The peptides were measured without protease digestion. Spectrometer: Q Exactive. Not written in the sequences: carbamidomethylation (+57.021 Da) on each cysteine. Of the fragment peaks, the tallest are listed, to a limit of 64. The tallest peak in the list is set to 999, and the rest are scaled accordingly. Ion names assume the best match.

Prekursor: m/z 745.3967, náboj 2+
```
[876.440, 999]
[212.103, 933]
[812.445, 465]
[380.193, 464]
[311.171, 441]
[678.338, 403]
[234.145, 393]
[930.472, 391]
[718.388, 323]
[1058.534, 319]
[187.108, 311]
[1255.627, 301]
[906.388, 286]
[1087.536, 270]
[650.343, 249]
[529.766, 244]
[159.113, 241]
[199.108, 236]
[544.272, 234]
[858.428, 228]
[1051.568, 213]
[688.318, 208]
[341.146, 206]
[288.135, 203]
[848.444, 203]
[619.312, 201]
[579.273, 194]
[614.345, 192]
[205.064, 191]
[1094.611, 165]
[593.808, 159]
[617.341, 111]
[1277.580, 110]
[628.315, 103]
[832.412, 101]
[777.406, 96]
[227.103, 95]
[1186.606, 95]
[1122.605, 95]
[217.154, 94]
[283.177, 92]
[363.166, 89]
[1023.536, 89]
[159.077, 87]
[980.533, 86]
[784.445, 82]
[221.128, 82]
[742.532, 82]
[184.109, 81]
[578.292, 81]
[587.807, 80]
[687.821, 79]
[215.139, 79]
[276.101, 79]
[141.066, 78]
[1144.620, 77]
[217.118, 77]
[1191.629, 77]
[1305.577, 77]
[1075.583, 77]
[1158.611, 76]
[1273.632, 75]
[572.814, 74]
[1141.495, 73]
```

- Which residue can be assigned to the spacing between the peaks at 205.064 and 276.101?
  The interval measures 71.037 and matches alanine (A), residue mass 71.037.

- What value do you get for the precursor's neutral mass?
  1488.779 Da [(m/z − 1.00728) × 2].

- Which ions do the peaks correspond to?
  b(2)-CH4SO 141.066 | b(2) 205.064 | b(3)-CH4SO 212.103 | y(2) 217.154 | b(3) 276.101 | int. PNV 311.171 | b(10)^2+ 544.272 | b(5) 579.273 | b(11)^2+ 593.808 | y(6) 614.345 | b(12)-H2O^2+ 628.315 | a(6) 650.343 | b(6) 678.338 | y(8) 812.445 | a(8) 848.444 | b(8)-H2O 858.428 | b(8) 876.440 | b(10)-CH4SO 1023.536 | b(10) 1087.536 | b(11)-CH4SO 1122.605 | a(11) 1158.611 | b(11) 1186.606 | b(12)-H2O 1255.627 | b(12) 1273.632

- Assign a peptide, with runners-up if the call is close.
  GM(ox)AFRVPTPNVSVV 0.99

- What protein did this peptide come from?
  Glyceraldehyde-3-phosphate dehydrogenase, testis-specific (Gapdhs, Q64467, Mus musculus), residues 334 to 347 (not unique: other genes encoding it, 3).

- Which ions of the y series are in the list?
  y2, y6 and y8.